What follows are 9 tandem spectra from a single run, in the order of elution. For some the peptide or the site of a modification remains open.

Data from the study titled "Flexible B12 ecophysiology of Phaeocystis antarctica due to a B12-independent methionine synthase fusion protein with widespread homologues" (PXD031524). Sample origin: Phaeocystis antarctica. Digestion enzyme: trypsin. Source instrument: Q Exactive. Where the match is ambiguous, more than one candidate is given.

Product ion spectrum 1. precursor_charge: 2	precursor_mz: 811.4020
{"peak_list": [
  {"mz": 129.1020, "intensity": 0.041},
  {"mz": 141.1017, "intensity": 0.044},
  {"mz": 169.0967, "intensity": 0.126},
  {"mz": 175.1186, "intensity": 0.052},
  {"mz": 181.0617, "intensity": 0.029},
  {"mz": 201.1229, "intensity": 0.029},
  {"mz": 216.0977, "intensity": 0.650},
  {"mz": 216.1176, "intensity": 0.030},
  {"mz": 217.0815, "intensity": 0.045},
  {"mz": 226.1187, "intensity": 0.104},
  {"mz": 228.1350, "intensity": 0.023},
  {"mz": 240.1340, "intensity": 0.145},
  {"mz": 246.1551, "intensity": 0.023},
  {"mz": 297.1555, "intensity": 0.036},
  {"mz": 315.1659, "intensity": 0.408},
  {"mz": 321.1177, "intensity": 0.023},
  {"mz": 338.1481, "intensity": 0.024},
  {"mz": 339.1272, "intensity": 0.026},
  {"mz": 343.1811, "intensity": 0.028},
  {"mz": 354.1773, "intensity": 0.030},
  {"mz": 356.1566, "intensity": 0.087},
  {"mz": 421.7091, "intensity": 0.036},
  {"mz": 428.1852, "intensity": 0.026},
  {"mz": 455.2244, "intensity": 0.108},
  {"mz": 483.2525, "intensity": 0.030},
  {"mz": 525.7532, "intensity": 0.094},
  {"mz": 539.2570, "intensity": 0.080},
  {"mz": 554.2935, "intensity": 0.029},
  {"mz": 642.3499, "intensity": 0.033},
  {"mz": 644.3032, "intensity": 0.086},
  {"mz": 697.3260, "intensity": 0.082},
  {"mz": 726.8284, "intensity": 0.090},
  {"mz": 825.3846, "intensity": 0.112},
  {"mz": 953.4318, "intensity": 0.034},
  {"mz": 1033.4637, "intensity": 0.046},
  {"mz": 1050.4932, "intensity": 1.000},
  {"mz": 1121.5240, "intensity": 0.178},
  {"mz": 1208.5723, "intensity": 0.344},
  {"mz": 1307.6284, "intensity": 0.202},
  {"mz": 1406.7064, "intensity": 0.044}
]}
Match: SQVVSAPQGASAGGYSR - 99%
Intensity explained: 80%; Backbone bonds with an ion: 10 of 16; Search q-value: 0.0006; Source protein: Helicase C-terminal domain-containing protein (PANT1444_LOCUS19030, A0A7S0I0R0); Specificity: one end was not made by the enzyme
Fragment matches:
141.1017  internal AP-28
169.0967  internal AP
175.1186  y1
216.0977  b2
226.1187  internal PQ
228.1350  internal QV
297.1555  b3-18
315.1659  b3
354.1773  internal APQG
483.2525  b5-18
525.7532  y11^2
539.2570  y5
554.2935  b6-18
697.3260  y7
825.3846  y9
953.4318  y10
1033.4637  y11-17
1050.4932  y11
1121.5240  y12
1208.5723  y13
1307.6284  y14
1406.7064  y15

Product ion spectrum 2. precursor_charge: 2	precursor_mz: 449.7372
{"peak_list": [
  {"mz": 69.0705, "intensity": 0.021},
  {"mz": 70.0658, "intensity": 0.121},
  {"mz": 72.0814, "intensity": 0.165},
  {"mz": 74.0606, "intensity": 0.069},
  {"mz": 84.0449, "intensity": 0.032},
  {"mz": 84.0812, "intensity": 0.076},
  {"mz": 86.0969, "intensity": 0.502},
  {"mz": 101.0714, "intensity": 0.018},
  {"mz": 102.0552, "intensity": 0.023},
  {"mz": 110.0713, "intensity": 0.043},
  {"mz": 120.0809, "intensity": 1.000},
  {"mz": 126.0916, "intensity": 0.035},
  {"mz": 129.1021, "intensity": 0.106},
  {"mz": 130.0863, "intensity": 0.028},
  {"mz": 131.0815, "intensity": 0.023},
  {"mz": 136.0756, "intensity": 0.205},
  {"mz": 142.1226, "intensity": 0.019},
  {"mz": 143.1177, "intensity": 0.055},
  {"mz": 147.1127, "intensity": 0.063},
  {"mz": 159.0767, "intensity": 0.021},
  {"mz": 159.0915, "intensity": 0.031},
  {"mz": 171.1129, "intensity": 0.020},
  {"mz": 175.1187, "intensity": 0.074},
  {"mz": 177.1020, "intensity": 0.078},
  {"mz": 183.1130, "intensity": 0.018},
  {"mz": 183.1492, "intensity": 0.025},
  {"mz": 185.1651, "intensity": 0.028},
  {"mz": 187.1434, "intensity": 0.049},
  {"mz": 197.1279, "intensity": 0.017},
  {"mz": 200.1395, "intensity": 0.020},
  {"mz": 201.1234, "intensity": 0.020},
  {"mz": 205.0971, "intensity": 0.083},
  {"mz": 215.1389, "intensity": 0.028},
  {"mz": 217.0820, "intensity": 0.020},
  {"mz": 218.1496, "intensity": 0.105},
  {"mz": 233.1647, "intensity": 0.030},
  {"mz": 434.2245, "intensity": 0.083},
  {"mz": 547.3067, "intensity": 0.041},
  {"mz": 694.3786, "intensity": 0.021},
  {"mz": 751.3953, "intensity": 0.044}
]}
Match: FGFLAESK - 90%
Intensity explained: 64%; Backbone bonds with an ion: 5 of 7; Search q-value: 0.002; Source protein: Chlorophyll a-b binding protein, chloroplastic (PANT1444_LOCUS21452, A0A7S0I5U4); Specificity: one end was not made by the enzyme
Fragment matches:
84.0449  imm. E-18
84.0812  imm. K-17
86.0969  imm. L/I
102.0552  imm. E
120.0809  imm. F
129.1021  y1-18
130.0863  y1-17
147.1127  y1
177.1020  a2
205.0971  b2
217.0820  internal ES
434.2245  y4
547.3067  y5
694.3786  y6
751.3953  y7

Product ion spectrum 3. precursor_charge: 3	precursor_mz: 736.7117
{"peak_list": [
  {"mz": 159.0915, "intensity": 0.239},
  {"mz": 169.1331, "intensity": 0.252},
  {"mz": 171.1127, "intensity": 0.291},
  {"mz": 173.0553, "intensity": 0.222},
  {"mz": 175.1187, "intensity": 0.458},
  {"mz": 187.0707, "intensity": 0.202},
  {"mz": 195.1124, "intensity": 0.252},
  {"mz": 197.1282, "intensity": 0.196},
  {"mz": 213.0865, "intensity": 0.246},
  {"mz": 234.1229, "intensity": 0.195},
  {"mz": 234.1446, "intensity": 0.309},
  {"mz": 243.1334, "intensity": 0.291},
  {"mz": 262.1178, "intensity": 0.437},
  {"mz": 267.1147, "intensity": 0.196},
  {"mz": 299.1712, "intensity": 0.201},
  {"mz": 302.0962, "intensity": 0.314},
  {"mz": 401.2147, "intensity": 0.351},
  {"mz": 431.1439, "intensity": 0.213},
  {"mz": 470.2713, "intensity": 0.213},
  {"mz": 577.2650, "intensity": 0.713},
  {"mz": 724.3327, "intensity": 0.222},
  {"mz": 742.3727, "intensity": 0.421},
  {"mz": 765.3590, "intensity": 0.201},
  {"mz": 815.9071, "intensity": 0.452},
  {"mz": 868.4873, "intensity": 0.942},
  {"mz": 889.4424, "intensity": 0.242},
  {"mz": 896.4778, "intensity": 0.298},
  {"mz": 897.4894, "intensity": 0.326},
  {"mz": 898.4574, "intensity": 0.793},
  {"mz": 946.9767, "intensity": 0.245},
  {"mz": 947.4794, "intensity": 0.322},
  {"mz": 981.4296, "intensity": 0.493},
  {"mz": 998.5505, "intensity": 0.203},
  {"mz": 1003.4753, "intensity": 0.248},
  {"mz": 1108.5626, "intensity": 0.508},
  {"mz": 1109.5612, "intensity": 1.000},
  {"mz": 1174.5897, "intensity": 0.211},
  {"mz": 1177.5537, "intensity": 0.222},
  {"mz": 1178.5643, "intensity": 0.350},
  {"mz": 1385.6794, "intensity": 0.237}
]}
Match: not identified

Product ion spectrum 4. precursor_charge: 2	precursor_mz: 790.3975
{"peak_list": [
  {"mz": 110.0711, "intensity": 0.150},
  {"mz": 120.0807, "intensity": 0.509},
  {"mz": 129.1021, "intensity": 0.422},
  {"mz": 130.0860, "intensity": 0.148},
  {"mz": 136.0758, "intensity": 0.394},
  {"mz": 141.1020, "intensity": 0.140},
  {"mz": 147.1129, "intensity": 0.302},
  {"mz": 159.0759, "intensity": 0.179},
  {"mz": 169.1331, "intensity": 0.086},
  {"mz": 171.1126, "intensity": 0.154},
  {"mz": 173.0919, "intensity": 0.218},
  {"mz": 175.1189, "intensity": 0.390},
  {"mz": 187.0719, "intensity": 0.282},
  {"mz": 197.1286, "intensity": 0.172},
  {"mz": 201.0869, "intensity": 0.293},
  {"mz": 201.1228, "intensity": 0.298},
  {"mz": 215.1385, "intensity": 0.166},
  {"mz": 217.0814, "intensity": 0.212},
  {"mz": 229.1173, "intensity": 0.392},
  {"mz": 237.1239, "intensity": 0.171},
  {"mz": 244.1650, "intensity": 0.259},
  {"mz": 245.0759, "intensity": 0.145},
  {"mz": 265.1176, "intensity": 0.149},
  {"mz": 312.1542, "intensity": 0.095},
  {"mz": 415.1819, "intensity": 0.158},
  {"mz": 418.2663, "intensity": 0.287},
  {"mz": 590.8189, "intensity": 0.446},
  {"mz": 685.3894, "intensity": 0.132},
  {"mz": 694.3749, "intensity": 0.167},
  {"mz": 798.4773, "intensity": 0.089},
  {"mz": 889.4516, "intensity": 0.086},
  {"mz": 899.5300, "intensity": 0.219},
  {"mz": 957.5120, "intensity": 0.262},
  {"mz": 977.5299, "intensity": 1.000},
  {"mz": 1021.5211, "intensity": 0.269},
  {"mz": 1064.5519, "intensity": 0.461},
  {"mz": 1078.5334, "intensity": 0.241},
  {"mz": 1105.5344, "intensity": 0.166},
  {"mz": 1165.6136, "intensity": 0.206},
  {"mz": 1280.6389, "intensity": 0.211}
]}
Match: ADLDTSPSVFETGIK - 99%
Intensity explained: 43%; Backbone bonds with an ion: 8 of 14; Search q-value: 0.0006; Source protein: ATP synthase subunit beta (atpB, G9FI98); Specificity: one end was not made by the enzyme
Fragment matches:
120.0807  imm. F
129.1021  y1-18
130.0860  y1-17
147.1129  y1
159.0759  a2
187.0719  b2
415.1819  b4
418.2663  y4
694.3749  y6
977.5299  y9
1064.5519  y10
1165.6136  y11
1280.6389  y12

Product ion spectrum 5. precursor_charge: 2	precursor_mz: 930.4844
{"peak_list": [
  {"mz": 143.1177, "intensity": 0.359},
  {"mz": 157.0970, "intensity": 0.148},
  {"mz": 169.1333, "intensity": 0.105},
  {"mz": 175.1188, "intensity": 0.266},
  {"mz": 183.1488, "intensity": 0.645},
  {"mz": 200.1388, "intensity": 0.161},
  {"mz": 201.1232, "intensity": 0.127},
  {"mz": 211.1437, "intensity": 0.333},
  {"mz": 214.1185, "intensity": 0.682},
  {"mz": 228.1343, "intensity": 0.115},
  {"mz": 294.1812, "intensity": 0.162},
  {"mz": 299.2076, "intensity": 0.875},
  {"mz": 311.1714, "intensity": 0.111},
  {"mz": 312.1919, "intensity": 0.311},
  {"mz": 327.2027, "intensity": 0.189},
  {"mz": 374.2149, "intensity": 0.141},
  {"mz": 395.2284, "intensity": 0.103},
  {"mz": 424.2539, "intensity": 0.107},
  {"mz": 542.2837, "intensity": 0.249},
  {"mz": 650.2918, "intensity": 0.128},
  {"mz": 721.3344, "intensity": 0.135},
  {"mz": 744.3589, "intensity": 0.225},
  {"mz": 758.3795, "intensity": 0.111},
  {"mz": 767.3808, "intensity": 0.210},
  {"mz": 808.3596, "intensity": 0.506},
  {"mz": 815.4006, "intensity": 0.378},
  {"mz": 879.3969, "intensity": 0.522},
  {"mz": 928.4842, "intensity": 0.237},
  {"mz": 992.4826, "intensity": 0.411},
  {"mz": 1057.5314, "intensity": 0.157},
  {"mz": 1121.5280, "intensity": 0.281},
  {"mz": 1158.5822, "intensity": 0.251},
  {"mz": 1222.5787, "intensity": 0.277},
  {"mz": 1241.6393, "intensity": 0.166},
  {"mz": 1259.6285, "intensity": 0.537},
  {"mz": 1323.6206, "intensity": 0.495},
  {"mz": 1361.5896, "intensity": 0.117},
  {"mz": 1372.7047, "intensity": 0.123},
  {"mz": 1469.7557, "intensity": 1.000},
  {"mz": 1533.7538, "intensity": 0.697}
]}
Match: VGGIPITTELASAM[Oxidation]EAQR - 75%
Fragment matches:
157.0970  b2
175.1188  y1
183.1488  internal IP-28
211.1437  internal IP
214.1185  b3
228.1343  internal GGI
294.1812  internal PIT-18
299.2076  a4
312.1919  internal PIT
327.2027  b4
374.2149  y3
424.2539  b5
542.2837  internal PITTE
650.2918  y5
721.3344  y6
744.3589  y7-64
758.3795  y14-18^2
767.3808  y14^2
808.3596  y7
815.4006  y8-64
879.3969  y8
928.4842  y9-64
992.4826  y9
1057.5314  y10-64
1121.5280  y10
1222.5787  y11
1259.6285  y12-64
1323.6206  y12
1372.7047  y13-64
1469.7557  y14-64
1533.7538  y14

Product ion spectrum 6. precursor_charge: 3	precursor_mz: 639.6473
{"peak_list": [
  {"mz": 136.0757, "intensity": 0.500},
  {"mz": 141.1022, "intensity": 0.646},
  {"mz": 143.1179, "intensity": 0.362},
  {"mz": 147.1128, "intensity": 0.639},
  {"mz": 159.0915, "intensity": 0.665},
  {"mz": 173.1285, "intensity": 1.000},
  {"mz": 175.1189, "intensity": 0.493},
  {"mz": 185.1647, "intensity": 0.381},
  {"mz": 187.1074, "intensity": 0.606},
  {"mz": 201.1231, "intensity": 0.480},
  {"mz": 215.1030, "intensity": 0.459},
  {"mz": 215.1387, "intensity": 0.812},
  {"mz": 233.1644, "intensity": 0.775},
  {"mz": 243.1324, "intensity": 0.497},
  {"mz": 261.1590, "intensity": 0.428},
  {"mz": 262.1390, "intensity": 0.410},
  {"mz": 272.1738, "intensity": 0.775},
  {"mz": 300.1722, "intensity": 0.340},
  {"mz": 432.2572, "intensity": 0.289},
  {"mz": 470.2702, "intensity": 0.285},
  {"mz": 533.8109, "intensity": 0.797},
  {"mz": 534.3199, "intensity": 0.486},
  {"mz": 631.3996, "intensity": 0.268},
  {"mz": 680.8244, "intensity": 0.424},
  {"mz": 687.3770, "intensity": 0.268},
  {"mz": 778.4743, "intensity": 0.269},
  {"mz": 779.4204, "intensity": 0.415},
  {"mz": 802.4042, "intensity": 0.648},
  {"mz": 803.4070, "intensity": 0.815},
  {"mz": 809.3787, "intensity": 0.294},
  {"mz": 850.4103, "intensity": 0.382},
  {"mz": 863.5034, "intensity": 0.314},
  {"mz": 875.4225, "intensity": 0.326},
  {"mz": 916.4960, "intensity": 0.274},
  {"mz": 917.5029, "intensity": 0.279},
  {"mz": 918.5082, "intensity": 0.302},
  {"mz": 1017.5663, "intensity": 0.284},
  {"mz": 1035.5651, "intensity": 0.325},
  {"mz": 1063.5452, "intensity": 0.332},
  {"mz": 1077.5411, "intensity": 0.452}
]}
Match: IWAWGPDNNGPNIVVDK plus a sodium ion in place of a proton (+21.982 Da), site not determined - 40%
Fragment matches:
147.1128  y1
159.0915  imm. W
262.1390  y2
272.1738  a2
300.1722  b2
680.8244  y13^2
809.3787  y15^2

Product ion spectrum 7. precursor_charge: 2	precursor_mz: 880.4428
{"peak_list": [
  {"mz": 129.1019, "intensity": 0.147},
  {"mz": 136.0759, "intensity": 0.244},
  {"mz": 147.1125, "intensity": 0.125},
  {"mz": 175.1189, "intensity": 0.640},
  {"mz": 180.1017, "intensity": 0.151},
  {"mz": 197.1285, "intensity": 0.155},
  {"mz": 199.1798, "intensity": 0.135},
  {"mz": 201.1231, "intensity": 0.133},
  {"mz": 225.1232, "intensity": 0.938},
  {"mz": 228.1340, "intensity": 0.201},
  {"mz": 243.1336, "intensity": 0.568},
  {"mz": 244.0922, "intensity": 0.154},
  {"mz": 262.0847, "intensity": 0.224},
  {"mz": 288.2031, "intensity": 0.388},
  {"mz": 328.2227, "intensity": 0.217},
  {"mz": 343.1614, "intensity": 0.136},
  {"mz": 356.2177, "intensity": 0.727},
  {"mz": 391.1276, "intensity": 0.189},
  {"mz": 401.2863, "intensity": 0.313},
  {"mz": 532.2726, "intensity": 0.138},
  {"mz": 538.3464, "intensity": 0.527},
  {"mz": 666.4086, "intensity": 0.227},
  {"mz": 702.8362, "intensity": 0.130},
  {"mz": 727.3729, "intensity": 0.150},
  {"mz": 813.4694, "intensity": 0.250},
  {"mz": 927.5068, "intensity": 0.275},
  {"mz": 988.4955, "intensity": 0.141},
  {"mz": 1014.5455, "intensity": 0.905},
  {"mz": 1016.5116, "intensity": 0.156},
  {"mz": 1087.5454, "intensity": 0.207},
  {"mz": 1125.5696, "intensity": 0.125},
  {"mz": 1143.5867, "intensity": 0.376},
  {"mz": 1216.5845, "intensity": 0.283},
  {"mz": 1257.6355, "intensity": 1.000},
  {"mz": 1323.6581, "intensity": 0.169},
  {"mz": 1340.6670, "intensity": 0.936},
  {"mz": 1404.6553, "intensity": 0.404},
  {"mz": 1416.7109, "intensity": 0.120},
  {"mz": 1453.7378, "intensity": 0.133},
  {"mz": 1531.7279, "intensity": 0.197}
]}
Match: VQDSIEAANLWELDR at M+1 - 98%
Intensity explained: 16%; Backbone bonds with an ion: 7 of 14; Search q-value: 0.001; Source protein: ABC transporter domain-containing protein (PANT1444_LOCUS7883, A0A7S0EGL6)
Fragment matches:
175.1189  y1
228.1340  b2
343.1614  b3
532.2726  y4
1016.5116  y8
1087.5454  y9
1216.5845  y10
1416.7109  y12
1531.7279  y13

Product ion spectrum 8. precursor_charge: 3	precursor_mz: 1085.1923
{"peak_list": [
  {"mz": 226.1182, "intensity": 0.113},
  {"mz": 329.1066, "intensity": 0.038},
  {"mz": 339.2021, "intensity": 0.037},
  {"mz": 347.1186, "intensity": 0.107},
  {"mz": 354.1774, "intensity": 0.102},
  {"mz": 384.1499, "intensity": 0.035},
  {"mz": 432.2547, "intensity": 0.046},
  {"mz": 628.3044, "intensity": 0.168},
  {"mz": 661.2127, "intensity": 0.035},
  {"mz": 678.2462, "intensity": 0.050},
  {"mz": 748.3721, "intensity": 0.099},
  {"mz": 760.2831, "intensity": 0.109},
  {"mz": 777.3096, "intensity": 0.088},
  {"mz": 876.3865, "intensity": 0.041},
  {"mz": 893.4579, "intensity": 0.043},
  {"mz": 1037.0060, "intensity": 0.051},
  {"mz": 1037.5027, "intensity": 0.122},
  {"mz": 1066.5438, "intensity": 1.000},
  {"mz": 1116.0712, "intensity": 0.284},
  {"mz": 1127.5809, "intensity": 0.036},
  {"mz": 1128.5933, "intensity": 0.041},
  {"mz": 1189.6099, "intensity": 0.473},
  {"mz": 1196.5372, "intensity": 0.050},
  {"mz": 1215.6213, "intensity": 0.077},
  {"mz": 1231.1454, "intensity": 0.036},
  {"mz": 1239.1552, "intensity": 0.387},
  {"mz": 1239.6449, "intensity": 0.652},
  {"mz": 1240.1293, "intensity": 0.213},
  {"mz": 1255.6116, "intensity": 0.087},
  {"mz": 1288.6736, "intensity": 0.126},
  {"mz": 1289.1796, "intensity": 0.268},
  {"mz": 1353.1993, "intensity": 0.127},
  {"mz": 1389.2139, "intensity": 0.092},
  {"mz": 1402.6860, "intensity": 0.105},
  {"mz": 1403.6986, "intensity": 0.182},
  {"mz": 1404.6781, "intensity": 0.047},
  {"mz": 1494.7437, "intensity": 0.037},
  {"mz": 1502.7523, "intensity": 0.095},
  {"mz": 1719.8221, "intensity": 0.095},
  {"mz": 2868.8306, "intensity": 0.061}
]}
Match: SNEM[Oxidation]AEVVFVPQQPLVVDSFK[Carboxymethyl]NC[Carbamidomethyl]EGLSR - 35%
Fragment matches:
661.2127  b6-17
678.2462  b6
760.2831  b7-17
777.3096  b7
876.3865  b8
1066.5438  y18^2
1116.0712  y19^2
1189.6099  y20^2
1288.6736  y22^2
1289.1796  y22^2 iso1
1353.1993  y23^2

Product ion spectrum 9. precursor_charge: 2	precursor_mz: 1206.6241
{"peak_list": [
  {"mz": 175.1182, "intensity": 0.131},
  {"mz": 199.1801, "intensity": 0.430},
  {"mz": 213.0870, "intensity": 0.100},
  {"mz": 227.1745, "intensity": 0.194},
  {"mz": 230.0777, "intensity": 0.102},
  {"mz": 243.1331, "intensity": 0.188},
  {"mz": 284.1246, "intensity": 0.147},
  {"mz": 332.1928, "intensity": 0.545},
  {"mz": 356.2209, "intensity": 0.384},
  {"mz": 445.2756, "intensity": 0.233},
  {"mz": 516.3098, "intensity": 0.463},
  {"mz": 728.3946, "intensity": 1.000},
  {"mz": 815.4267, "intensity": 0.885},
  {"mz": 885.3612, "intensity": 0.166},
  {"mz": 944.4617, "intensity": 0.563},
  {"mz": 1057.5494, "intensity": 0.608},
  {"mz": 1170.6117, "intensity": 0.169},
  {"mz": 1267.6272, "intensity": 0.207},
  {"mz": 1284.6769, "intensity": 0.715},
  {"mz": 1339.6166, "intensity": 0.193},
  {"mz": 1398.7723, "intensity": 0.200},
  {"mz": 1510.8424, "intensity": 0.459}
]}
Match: LLEMDNGELLNLLESPDALNAK - 99%
Intensity explained: 89%; Backbone bonds with an ion: 11 of 21; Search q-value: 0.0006; Source protein: Polyadenylate-binding protein (PANT1444_LOCUS11531, A0A7S0ETD6); Specificity: one end was not made by the enzyme
Fragment matches:
199.1801  a2
213.0870  internal PD
227.1745  b2
230.0777  internal DN
243.1331  internal LE
284.1246  internal PDA
332.1928  y3
356.2209  b3
445.2756  y4
516.3098  y5
728.3946  y7
815.4267  y8
885.3612  b8-17
944.4617  y9
1057.5494  y10
1284.6769  y12
1510.8424  y14